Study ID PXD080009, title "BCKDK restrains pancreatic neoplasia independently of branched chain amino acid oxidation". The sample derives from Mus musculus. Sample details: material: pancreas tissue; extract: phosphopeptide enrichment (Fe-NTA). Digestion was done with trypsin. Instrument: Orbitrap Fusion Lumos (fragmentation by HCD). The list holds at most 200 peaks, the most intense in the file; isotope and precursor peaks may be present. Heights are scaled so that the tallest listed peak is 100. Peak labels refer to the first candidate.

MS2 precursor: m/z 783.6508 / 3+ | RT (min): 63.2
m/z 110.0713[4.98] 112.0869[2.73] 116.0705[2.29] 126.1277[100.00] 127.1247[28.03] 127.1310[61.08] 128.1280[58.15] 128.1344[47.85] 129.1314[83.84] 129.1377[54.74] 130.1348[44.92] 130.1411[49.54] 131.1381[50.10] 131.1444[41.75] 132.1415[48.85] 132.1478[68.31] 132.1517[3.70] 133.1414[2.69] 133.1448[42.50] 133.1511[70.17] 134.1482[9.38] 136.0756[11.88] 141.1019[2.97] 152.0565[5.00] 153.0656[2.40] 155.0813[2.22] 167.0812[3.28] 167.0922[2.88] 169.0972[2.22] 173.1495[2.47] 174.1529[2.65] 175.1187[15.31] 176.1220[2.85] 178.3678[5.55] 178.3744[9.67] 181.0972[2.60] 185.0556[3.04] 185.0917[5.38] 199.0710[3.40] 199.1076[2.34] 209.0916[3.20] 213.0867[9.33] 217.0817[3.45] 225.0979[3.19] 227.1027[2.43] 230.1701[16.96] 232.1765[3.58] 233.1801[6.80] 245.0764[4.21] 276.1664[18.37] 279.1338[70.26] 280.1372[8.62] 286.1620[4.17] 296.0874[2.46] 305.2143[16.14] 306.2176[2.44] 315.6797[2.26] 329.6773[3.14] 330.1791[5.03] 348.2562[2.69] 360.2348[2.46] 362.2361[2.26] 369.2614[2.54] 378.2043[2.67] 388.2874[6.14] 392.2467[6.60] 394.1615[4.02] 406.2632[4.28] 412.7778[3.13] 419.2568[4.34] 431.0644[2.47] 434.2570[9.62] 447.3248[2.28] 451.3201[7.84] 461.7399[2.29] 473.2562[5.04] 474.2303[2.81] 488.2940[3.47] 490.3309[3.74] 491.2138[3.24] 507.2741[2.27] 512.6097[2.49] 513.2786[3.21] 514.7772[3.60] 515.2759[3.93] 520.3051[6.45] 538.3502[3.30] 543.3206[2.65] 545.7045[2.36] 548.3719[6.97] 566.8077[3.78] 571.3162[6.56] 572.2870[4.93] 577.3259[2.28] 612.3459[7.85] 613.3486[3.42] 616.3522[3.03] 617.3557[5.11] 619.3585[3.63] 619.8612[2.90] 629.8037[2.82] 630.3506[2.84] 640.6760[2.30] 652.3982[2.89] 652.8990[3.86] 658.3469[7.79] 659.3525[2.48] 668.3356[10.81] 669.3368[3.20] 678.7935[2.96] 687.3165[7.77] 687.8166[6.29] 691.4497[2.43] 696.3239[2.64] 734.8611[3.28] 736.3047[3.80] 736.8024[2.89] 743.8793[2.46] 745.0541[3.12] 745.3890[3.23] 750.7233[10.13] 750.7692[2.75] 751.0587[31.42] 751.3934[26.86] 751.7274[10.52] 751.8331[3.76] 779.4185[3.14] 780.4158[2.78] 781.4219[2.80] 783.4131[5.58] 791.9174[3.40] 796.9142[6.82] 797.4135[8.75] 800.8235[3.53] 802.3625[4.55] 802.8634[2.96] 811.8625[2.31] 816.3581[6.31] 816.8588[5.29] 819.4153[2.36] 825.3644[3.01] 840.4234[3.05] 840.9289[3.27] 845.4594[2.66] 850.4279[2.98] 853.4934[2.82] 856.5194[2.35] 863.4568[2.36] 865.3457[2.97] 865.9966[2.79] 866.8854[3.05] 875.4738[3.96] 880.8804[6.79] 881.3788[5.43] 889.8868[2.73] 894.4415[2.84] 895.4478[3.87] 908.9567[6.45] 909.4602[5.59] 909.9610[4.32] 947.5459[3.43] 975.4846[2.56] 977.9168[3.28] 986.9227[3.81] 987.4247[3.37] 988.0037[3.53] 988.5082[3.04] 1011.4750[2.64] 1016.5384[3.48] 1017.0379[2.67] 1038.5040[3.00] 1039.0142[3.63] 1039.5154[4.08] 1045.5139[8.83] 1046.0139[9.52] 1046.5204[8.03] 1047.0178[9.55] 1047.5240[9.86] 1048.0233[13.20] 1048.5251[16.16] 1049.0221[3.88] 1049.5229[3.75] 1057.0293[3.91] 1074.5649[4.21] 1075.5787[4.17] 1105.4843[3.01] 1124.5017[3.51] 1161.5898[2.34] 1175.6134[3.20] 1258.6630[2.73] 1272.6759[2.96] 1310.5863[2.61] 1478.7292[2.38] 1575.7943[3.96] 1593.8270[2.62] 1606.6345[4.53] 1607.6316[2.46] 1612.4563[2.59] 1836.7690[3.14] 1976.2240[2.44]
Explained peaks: 279.1338: y2+ +PY, 394.1615: y3+ +D, 491.2138: y4+ +P, 392.2467: b1+ +(+304.21)-S, 520.3051: b2+ +Q, 577.3259: b3+ +G, 473.2562: b6++ +PRD, 678.7935: b9++ +T(+79.97)DD, 736.3047: b10++ +D, 800.8235: b11++ +E, 865.3457: b12++ +E, 514.7772: b7-H3PO4++, 572.2870: b8-H3PO4++, 629.8037: b9-H3PO4++, 687.3165: b10-H3PO4++, 751.8331: b11-H3PO4++, 816.3581: b12-H3PO4++, 880.8804: b13-H3PO4++, 986.9227: b15-H3PO4++, 112.0869: Imm-R-NH3, 136.0756: Imm-Y, 305.2143: whole tag, 126.1277: reporter ion, 127.1247: reporter ion, 127.1310: reporter ion, 128.1280: reporter ion, 128.1344: reporter ion, 129.1314: reporter ion, 129.1377: reporter ion, 130.1348: reporter ion, 130.1411: reporter ion, 131.1381: reporter ion, 131.1444: reporter ion, 132.1415: reporter ion, 132.1478: reporter ion, 132.1517: reporter ion, 133.1414: reporter ion, 133.1448: reporter ion, 133.1511: reporter ion, 134.1482: reporter ion, 280.1372: y2+ iso1, 306.2176: whole tag iso1, 515.2759: b7-H3PO4++ iso1, 687.8166: b10-H3PO4++ iso1, 736.8024: b10++ iso1, 816.8588: b12-H3PO4++ iso1, 881.3788: b13-H3PO4++ iso1, 987.4247: b15-H3PO4++ iso1
Matches:
1) (+304.21)-SQGPRDT(+79.97)DDDEEEPDPY [secure]
Theoretical neutral mass: 2347.9290 Da
Precursor mass error: +0.7 ppm
Explained intensity: 60%
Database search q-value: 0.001
Organism: Mus musculus
Neutral mass: 2347.931 Da
Specificity: one end was not made by the enzyme
Residues whose order the peaks leave open: P4-D6, T7-D9, P16-Y17